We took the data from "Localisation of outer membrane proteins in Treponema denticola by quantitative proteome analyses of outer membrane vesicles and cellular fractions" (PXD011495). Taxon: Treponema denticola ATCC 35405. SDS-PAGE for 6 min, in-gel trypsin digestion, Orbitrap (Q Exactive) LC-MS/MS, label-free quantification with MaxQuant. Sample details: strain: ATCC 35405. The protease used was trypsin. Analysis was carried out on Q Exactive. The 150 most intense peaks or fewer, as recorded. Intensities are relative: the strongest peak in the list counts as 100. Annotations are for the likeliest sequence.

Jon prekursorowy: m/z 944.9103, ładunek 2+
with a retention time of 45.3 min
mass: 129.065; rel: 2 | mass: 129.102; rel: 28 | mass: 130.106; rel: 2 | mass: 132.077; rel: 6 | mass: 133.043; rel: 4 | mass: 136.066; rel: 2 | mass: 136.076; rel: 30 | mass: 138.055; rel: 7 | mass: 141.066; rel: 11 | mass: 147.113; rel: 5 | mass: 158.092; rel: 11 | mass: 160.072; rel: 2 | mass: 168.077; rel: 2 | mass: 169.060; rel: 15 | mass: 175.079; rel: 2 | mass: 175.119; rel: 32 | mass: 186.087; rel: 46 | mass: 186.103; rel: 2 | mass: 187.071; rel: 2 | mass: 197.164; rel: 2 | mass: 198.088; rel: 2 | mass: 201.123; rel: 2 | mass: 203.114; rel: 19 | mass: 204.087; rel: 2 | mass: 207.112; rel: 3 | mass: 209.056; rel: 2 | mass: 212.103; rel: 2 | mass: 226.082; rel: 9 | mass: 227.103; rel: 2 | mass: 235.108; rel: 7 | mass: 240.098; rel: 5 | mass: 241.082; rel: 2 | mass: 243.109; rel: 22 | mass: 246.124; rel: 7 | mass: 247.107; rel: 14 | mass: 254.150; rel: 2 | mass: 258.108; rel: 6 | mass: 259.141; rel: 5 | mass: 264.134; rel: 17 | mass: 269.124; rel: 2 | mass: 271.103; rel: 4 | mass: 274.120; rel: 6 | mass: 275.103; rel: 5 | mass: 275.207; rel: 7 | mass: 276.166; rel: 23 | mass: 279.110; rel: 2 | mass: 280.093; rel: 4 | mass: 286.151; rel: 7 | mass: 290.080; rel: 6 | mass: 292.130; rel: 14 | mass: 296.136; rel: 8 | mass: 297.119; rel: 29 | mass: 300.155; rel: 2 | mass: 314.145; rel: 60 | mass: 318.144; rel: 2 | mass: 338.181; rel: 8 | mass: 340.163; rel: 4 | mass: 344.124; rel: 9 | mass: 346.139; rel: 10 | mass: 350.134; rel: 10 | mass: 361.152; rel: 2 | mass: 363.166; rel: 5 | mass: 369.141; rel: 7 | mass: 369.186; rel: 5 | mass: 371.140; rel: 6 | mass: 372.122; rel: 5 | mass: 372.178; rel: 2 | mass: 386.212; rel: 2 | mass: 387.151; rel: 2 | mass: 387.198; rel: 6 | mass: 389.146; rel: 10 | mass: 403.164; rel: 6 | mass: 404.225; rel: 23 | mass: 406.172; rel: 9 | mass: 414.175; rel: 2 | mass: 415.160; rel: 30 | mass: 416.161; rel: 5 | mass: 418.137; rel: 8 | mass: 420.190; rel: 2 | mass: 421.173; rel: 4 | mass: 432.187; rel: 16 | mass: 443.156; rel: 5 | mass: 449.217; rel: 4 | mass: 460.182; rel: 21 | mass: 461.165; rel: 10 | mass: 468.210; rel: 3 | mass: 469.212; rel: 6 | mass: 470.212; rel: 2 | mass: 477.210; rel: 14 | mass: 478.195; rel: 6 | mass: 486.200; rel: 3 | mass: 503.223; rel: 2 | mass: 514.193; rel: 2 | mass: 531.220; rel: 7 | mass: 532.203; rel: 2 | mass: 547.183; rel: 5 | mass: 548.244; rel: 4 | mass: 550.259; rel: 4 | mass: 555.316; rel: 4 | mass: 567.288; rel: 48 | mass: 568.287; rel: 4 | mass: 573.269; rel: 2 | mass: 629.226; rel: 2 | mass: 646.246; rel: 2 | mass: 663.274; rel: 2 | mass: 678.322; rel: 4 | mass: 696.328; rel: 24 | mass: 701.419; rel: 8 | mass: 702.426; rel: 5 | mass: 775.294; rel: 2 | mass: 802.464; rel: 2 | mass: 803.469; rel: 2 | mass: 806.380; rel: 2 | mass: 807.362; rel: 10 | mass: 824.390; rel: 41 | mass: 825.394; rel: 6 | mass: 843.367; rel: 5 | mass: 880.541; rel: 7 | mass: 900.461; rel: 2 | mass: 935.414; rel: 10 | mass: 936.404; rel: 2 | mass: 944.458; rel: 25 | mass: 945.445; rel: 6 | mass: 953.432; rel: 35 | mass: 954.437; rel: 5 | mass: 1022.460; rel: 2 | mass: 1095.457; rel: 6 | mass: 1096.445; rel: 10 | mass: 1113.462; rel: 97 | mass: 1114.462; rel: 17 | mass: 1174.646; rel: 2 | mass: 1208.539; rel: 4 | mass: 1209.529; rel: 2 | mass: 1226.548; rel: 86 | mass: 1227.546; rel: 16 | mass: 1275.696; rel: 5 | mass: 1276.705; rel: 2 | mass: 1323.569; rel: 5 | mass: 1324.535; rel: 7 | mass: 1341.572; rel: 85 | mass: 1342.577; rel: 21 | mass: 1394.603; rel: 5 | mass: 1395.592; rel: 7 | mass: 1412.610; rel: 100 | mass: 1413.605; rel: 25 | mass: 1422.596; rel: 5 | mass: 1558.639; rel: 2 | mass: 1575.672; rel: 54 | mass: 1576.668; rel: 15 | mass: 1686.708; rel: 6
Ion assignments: 175.119: y1 +R, 276.166: y2 +T, 404.225: y3 +Q, 567.288: y4 +Y, 696.328: y5 +E, 824.390: y6 +Q, 953.432: y7 +E, 1113.462: y8 +C(cam), 1226.548: y9 +L, 1341.572: y10 +D, 1412.610: y11 +A, 1575.672: y12 +Y, 186.087: b2 +AN, 314.145: b3 +Q, 477.210: b4 +Y, 548.244: b5 +A, 663.274: b6 +D, 259.141: y2-NH3, 386.212: y3-H2O, 387.198: y3-NH3, 550.259: y4-NH3, 678.322: y5-H2O, 806.380: y6-H2O, 807.362: y6-NH3, 935.414: y7-H2O, 468.210: y7-H2O^2, 1095.457: y8-H2O, 1096.445: y8-NH3, 1208.539: y9-H2O, 1323.569: y10-H2O, 1324.535: y10-NH3, 1394.603: y11-H2O, 1395.592: y11-NH3, 1558.639: y12-NH3, 1686.708: y13-NH3, 843.367: y13-H2O^2, 168.077: b2-H2O, 169.060: b2-NH3, 296.136: b3-H2O, 297.119: b3-NH3, 460.182: b4-NH3, 531.220: b5-NH3, 646.246: b6-NH3, 158.092: a2, 286.151: a3, 449.217: a4, 187.071: AD internal, 207.112: YA-CO internal, 235.108: YA internal, 240.098: EQ-H2O internal, 243.109: NQ internal, 258.108: EQ internal, 264.134: QY-CO internal, 274.120: LC(cam) internal, 290.080: C(cam)E internal, 292.130: QY internal, 300.155: ADL internal, 350.134: YAD internal, 363.166: QYA internal, 369.141: EQE-H2O internal, 387.151: EQE internal, 389.146: DLC(cam) internal, 403.164: LC(cam)E internal, 406.172: NQY internal, 418.137: C(cam)EQ internal, 421.173: QEY internal, 478.195: QYAD internal, 547.183: C(cam)EQE internal, 133.043: imm. C(cam), 136.076: imm. Y, 568.287: y4 iso1, 825.394: y6 iso1, 954.437: y7 iso1, 1114.462: y8 iso1, 1227.546: y9 iso1, 1342.577: y10 iso1, 1413.605: y11 iso1, 1576.668: y12 iso1
What it could be:
1. ANQYADLC(cam)EQEYQTR (prob. 0.99)
Theoretical neutral mass: 1887.8057 Da | Error: +0.2 ppm | Bond coverage: 13 of 14 | From protein: Uncharacterized protein (TDE_1875, Q73LI7) | Position in protein: 261-275 | Neutral mass: 1887.806 Da | Order taken from the database: A1-N2